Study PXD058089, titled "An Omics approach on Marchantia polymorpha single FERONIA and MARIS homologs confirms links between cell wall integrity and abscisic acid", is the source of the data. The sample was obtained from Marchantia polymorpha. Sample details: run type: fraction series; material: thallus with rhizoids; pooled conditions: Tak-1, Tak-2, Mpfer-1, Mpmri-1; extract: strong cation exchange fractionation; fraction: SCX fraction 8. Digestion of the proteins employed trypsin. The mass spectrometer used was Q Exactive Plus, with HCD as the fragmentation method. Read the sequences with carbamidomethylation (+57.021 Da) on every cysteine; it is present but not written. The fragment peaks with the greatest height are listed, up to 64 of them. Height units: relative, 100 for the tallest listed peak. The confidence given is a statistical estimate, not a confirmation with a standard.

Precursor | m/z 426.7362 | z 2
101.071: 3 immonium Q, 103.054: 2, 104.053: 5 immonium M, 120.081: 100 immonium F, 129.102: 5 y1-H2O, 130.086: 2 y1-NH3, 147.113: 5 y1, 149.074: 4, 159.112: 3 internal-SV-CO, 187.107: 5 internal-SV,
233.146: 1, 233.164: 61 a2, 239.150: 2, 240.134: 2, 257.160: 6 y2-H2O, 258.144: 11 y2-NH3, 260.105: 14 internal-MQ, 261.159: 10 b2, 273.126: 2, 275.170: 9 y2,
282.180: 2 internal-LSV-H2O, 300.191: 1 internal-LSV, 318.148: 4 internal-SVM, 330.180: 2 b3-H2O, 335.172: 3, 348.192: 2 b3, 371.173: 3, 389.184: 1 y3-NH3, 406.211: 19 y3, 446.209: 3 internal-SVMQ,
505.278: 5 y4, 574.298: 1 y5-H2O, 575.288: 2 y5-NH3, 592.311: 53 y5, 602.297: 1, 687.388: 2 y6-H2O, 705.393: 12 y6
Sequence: FLSVMQK (very strong)
Mods: none
Error: +0.4 ppm
Matched intensity: 94%
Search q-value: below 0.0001
Protein match: 40S ribosomal protein S15a (AXG93_209s1160, A0A176W5G8)
Protein's organism: Marchantia polymorpha
Observed mass: 851.458 Da